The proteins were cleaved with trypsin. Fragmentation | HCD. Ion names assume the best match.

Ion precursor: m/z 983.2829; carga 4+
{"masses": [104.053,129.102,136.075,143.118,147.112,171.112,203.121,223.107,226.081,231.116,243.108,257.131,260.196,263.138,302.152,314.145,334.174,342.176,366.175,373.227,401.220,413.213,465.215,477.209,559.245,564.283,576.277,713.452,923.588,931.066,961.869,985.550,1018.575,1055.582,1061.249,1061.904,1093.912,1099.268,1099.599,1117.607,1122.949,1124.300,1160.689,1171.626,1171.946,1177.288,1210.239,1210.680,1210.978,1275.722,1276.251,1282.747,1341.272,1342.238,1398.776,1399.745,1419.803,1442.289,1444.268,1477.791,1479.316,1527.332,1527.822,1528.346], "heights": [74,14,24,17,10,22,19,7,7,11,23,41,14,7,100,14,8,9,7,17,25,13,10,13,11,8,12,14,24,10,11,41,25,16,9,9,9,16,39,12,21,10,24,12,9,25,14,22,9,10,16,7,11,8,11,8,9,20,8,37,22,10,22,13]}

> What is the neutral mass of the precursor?
A neutral mass of 3929.102 Da follows from (m/z − 1.00728) × 4.

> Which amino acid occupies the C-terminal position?
K = lysine.

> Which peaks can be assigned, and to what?
  104.053 imm M
  129.102 y1-H2O
  136.075 imm Y
  143.118 a2
  147.112 y1
  171.112 b2
  203.121 int. MV-CO
  231.116 int. MV
  243.108 int. NQ
  260.196 y2
  263.138 int. VY
  302.152 b3
  314.145 int. ANQ
  334.174 int. VYA
  342.176 int. NQV
  373.227 a4
  401.220 b4
  413.213 int. ANQV
  465.215 int. MVYA
  477.209 int. YANQ
  564.283 b5
  713.452 y7
  923.588 y9
  931.066 y18²⁺
  961.869 y27³⁺
  985.550 y28³⁺
  1018.575 y29³⁺
  1061.249 y30³⁺
  1099.268 y31³⁺
  1099.599 y31³⁺ iso1
  1122.949 y32³⁺
  1160.689 y22²⁺
  1177.288 y33³⁺
  1341.272 y25²⁺
  1398.776 y26²⁺
  1442.289 y27²⁺
  1527.332 y29²⁺
  1527.822 y29²⁺ iso1

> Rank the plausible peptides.
GLMVYANQVASDMMVSLMKTLKVHSSGKPIPASVVLK
Probability: 99%